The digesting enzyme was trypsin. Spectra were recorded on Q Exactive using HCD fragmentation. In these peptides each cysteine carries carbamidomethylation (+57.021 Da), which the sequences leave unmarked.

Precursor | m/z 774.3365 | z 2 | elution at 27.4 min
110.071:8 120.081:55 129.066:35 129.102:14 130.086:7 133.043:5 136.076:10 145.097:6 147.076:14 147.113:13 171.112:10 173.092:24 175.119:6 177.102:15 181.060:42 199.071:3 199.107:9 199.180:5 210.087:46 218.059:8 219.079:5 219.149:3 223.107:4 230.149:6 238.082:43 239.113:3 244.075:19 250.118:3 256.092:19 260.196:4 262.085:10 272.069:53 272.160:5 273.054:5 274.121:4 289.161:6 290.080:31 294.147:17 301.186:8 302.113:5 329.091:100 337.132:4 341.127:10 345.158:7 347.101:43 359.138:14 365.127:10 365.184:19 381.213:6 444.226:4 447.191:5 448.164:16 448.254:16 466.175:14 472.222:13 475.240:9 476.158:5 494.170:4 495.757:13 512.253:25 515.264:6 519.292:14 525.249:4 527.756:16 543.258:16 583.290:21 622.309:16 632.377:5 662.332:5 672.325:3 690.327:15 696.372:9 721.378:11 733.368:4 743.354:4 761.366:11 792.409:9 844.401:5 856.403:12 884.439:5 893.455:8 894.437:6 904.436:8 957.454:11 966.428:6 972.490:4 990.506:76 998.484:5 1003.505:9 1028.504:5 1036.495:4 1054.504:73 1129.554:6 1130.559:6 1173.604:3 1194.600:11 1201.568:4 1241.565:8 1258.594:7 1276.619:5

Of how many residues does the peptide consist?
It has 13 residues.

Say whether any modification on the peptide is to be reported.
Yes, the peptide carries oxidation on M12.

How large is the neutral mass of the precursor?
That works out to 1546.658 Da: (m/z − 1.00728) × 2.

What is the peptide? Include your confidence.
ECGFPTCLAFAM[Oxidation]K
Probability correct: 0.99

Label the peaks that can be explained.
mz,ion
147.11,y1 +K
294.15,y2 +M[Oxidation]
365.18,y3 +A
512.25,y4 +F
583.29,y5 +A
696.37,y6 +L
856.40,y7 +C
957.45,y8 +T
1054.50,y9 +P
527.76,y9^2
1201.57,y10 +F
1258.59,y11 +G
290.08,b2 +EC
347.10,b3 +G
494.17,b4 +F
129.10,y1-H2O
130.09,y1-NH3
230.15,y2-CH4SO
301.19,y3-CH4SO
448.25,y4-CH4SO
519.29,y5-CH4SO
632.38,y6-CH4SO
792.41,y7-CH4SO
893.46,y8-CH4SO
990.51,y9-CH4SO
1036.50,y9-H2O
495.76,y9-CH4SO^2
1194.60,y11-CH4SO
1241.57,y11-NH3
272.07,b2-H2O
329.09,b3-H2O
476.16,b4-H2O
262.09,a2
466.18,a4
341.13,PTC-H2O internal
345.16,CLA internal
359.14,PTC internal
365.13,CGF internal
472.22,PTCL internal
543.26,PTCLA internal
690.33,PTCLAF internal
120.08,immonium F
133.04,immonium C(cam)

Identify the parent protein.
Corrinoid/iron-sulfur protein large subunit (acsC, F4LVQ0, Tepidanaerobacter acetatoxydans), residues 19 to 31.

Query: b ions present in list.
b2, b3 and b4.

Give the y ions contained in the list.
y1, y2, y3, y4, y5, y6, y7, y8, y9, y10 and y11.

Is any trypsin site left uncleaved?
There are none.